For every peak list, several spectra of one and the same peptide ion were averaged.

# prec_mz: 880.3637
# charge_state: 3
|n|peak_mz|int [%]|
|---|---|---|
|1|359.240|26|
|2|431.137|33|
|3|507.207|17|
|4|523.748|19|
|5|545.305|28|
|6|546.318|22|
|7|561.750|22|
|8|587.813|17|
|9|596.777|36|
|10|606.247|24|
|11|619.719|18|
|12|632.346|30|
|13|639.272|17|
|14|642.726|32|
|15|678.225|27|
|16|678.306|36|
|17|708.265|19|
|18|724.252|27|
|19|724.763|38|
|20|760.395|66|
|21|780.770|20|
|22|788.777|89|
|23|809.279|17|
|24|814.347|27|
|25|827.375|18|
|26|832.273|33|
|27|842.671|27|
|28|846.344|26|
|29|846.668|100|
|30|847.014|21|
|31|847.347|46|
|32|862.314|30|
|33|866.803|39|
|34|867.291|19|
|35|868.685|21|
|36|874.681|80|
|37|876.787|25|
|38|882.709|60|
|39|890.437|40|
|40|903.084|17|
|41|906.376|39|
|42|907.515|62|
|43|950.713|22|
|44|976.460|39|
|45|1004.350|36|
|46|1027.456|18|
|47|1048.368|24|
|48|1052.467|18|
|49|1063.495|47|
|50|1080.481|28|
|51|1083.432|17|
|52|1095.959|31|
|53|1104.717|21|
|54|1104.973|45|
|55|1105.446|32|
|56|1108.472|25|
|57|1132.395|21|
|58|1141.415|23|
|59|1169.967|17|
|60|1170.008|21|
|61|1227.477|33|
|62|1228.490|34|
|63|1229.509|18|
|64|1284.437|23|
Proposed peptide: GEDEGGDDAHSVDYESSEQSWALR 0.90
PTMs: none
Calculated mass: 2638.0692 Da
Backbone bonds with an ion: 9 of 23
Stretches of unproven order: G1-E4, G5-D13, S17-E18, A22-R24
Peak annotations: 788.777 is b15++; 874.681 is precursor-NH3+++; 760.395 is y6; 1063.495 is y9; 1104.973 is y20++; 866.803 is b17-H2O++; 976.460 is y8; 724.763 is b14++ 13C; 1004.350 is b19++; 678.306 is y11++; 596.777 is y10++; 431.137 is b4; 832.273 is b16++; 642.726 is b13++; 1095.959 is y20-H2O++; 632.346 is y5; 545.305 is y4; 724.252 is b14++; 359.240 is y3; 1284.437 is b13; 1132.395 is b21-NH3++; 523.748 is y9-NH3++; 867.291 is b17-H2O++ 13C; 507.207 is internal VDYE

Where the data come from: Organism: Zea mays. The fragmentation method was CID.